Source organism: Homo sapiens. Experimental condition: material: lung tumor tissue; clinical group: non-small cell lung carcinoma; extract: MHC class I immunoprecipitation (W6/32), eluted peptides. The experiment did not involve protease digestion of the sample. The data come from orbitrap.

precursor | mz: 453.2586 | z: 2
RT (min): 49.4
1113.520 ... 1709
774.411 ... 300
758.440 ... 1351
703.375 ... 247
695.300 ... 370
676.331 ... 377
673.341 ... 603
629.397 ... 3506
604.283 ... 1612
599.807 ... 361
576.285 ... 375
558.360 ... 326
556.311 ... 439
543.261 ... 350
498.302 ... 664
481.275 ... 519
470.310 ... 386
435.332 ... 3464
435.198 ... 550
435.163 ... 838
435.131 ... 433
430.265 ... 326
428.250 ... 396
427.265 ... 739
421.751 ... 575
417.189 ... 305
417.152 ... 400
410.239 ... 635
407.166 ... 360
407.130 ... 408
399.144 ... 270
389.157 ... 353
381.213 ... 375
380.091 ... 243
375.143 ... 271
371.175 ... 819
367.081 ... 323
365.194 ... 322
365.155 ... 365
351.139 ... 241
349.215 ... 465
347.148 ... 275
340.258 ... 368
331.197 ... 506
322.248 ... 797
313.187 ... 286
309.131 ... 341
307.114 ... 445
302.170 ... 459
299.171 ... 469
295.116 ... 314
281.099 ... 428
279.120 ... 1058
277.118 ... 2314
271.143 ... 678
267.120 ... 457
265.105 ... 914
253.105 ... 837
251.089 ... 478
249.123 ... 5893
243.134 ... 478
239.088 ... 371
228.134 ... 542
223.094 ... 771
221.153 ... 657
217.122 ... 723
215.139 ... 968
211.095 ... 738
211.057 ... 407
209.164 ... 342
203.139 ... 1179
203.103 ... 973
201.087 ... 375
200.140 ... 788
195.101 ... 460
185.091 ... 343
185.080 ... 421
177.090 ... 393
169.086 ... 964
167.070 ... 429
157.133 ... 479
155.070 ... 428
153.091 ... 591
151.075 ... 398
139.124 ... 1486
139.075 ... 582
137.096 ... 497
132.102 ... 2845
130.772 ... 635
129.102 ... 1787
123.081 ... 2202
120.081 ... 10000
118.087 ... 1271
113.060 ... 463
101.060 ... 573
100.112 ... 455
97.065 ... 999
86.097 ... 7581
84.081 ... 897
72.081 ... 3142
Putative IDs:
1. FEAKVQAL - low
2. FEAKVQAI - low
These differ only by I and L, which have the same mass.
Precursor neutral mass: 904.503 Da
Peaks accounted for, taking the likeliest candidate: 120.081 is imm F; 86.097 is imm L/I; 249.123 is a2+; 629.397 is y6+; 72.081 is imm V; 132.102 is y1+; 277.118 is b2+; 758.440 is y7+; 203.139 is y2+; 84.081 is imm K-NH3; 200.140 is internal-AK; 427.265 is internal-AKVQ; 228.134 is internal-VQ; 331.197 is y3+; 299.171 is internal-VQA; 428.250 is internal-EAKV; 201.087 is internal-EA; 558.360 is y5+; 430.265 is y4+; 774.411 is b7+; 313.187 is y3-H2O+; 703.375 is b6+